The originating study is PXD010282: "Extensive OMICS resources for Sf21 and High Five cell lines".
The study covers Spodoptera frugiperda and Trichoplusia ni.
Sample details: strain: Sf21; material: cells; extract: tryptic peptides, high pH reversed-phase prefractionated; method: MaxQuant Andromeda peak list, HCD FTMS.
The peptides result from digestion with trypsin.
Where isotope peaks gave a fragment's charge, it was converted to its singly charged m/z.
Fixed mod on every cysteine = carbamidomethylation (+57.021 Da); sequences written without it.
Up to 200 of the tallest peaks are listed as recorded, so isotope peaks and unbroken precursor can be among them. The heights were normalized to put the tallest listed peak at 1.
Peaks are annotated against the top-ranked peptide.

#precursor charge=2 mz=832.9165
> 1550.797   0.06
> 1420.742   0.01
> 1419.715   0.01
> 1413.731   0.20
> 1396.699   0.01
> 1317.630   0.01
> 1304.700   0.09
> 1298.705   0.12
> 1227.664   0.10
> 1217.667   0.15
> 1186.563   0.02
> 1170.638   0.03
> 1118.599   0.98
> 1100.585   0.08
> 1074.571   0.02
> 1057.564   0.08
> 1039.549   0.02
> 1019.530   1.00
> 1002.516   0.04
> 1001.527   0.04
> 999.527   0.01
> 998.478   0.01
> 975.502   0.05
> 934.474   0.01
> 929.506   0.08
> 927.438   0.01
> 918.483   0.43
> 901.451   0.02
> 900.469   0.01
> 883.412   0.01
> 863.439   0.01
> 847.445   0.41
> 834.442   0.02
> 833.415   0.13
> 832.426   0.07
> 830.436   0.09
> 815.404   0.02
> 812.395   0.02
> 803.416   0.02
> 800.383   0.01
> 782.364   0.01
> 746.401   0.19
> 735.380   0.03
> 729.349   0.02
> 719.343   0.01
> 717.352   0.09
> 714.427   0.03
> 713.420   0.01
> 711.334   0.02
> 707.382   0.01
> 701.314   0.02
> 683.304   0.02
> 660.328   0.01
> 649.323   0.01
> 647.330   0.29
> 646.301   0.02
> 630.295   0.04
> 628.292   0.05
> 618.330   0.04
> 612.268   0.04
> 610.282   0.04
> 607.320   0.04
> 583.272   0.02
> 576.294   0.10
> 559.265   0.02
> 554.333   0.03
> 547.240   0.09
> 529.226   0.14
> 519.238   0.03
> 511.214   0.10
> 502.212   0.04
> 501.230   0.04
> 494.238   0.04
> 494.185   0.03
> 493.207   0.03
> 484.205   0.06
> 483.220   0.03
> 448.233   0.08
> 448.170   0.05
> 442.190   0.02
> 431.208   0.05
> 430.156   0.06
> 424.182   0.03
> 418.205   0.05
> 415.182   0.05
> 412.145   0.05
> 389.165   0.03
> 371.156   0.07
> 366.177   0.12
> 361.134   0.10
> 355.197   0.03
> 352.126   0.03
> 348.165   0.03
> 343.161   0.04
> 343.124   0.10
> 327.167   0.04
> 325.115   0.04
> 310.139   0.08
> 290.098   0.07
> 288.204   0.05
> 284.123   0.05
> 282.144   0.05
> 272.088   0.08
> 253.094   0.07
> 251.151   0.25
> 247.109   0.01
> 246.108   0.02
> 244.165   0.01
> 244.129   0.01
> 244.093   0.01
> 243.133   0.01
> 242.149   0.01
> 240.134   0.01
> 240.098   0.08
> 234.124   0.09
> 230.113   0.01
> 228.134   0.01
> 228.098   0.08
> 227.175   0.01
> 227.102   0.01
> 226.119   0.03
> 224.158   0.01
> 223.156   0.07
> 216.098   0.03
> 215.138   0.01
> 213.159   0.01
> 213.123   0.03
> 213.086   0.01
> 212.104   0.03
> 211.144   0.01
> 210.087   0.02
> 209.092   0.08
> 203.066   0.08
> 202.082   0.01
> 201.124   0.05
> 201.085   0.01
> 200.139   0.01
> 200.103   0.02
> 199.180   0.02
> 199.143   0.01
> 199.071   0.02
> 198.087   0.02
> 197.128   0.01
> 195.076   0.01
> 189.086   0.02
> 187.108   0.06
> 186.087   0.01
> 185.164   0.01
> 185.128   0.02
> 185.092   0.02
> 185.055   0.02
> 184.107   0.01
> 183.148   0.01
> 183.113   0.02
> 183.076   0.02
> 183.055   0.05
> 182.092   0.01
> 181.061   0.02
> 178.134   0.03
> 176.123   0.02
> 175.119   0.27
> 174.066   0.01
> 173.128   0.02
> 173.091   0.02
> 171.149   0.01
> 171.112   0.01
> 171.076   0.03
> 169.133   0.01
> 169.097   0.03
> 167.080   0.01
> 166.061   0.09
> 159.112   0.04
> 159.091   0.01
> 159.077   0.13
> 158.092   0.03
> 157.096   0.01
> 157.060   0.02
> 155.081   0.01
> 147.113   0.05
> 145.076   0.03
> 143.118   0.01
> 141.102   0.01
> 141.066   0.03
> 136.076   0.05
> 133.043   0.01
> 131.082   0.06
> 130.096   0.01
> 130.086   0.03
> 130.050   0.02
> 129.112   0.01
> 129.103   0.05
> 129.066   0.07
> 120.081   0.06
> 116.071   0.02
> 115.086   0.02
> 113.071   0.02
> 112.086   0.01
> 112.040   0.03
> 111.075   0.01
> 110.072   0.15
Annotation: Imm-R-NH3 = 112.09 | Imm-R = 129.11 | a2 = 131.08 | Imm-C(cam) = 133.04 | b2-H2O = 141.07 | internal VA-CO = 143.12 | internal TA-H2O = 155.08 | y1-NH3 = 158.09 | b2 = 159.08 | internal SV-CO = 159.11 | internal SV-H2O = 169.10 | internal TS-H2O = 171.08 | internal VA = 171.11 | internal VV-CO = 171.15 | internal TA = 173.09 | internal VT-CO = 173.13 | y1 = 175.12 | y1 iso1 = 176.12 | internal VT-H2O = 183.11 | internal SD-H2O = 185.06 | internal SV = 187.11 | internal TS = 189.09 | internal VV = 199.14 | internal AQ = 200.10 | internal VT = 201.12 | internal SD = 203.07 | b3-H2O = 228.10 | b3 = 246.11 | internal SDS-H2O = 272.09 | y2 = 288.20 | internal SDS = 290.10 | b4-H2O = 343.12 | b4 = 361.13 | internal SDSV = 389.17 | b5-H2O = 430.16 | y3-NH3 = 431.21 | b5 = 448.17 | y3 = 448.23 | a6 = 519.24 | b6-H2O = 529.23 | b6 = 547.24 | y4-NH3 = 559.27 | y4 = 576.29 | b7-H2O = 628.29 | b7 = 646.30 | y5 = 647.33 | y6 = 746.40 | b9-H2O = 800.38 | y7 = 847.45 | y8-H2O = 900.47 | y8-NH3 = 901.45 | y8 = 918.48 | y9-H2O = 1001.53 | y9 = 1019.53 | y10-H2O = 1100.59 | y10 = 1118.60 | y11 = 1217.67 | y12 = 1304.70 | y13 = 1419.72
Plausible peptides:
- GTSDSVVTATVAQCLR (0.99)
Modified residues: only the fixed ones; Molecular formula: C67H117N21O26S; Theoretical neutral mass: 1663.8199 Da; Precursor neutral mass: 1663.818 Da; Stretches of unproven order: G1-T2